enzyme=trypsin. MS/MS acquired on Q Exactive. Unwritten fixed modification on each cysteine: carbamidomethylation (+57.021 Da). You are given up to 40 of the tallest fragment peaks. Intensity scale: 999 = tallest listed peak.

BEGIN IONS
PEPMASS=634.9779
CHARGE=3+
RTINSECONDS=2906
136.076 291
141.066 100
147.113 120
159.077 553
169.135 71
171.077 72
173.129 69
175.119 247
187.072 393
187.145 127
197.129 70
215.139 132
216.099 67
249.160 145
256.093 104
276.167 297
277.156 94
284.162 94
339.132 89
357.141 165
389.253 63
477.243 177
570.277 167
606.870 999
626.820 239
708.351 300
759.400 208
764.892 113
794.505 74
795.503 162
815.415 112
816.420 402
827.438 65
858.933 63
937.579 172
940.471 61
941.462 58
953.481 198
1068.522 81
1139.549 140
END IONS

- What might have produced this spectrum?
  DASTLYIADHGPSGETLR, very high

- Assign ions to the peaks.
  y1: 175.119
y3: 389.253
y7: 759.400
y8: 816.420
y9: 953.481
y9++: 477.243
y11: 1139.549
y11++: 570.277
y12++: 626.820
y13++: 708.351
y14++: 764.892
y15++: 815.415
y16++: 858.933
b2: 187.072
b3-H2O: 256.093
b4-H2O: 357.141
a2: 159.077
int TL-CO: 187.145
int TL-H2O: 197.129
int TL: 215.139
int LY-CO: 249.160
int LY: 277.156
imm(Y): 136.076